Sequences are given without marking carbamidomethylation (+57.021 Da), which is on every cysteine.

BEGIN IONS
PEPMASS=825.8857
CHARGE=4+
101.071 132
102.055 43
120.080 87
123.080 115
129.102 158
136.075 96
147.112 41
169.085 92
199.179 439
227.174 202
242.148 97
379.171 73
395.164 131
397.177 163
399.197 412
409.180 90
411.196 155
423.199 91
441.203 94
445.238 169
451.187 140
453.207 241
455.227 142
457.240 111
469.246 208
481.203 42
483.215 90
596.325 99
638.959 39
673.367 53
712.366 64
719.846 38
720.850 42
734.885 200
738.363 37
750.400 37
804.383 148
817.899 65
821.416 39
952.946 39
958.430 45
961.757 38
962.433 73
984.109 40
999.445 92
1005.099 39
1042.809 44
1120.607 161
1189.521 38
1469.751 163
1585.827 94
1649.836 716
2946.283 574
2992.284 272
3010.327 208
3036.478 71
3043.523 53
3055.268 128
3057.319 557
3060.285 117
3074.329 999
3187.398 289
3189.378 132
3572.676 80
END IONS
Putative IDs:
1. ILQDYVEHQVDDEM[Oxidation]M[Oxidation]SAASQKFPFNTPK (prob. 0.45)
2. SLRSLNNFCSQIGDDRPISYCHFSPNSK as its M+1 isotope (prob. 0.10)
Precursor neutral mass: 3299.514 Da
Peak assignments (first sequence): 101.071 [imm(Q)], 102.055 [imm(E)], 120.080 [imm(F)], 129.102 [y1-H2O], 136.075 [imm(Y)], 147.112 [y1], 199.179 [a2], 227.174 [b2], 395.164 [internal EHQ], 2946.283 [y25], 3010.327 [y26-CH4SO], 3057.319 [b26], 3074.329 [y26], 3187.398 [y27]

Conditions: Organisms in this study: Homo sapiens and Mus musculus. Conditions of this sample: method: HCD, Orbitrap MS/MS peak list (MaxQuant). The proteins were cleaved with trypsin. The peak lists were processed by MaxQuant, which moves fragments of known charge to their 1+ m/z.